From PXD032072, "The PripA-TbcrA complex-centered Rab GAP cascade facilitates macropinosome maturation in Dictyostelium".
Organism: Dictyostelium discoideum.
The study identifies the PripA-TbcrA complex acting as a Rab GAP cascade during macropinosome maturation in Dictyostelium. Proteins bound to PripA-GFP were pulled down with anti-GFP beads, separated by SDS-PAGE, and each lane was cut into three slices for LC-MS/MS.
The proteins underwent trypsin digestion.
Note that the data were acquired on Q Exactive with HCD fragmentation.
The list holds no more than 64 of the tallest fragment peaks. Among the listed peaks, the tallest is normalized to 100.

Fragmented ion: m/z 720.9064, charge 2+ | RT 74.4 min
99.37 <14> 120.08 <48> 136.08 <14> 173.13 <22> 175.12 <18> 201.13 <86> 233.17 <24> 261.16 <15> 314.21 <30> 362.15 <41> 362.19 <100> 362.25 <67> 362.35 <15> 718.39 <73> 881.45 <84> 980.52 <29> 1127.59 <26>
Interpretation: SLLFVYPLDFAR
Assignment confidence: 0.99
Runners-up: -
Modifications: none; Share of listed intensity explained: 67%; Protein: Mitochondrial substrate carrier family protein ancA (ancA, O97470); Location: 130-141; Taxon: Dictyostelium discoideum; Neutral mass: 1439.798 Da; Cleavage: one end was not made by the enzyme; Order not shown by the fragments: S1-L2, P7-A11
Peak annotations:
  175.12 y1
  718.39 y6
  881.45 y7
  980.52 y8
  1127.59 y9
  201.13 b2
  314.21 b3
  173.13 a2
  233.17 int LF-CO
  261.16 int LF
  120.08 imm F
  136.08 imm Y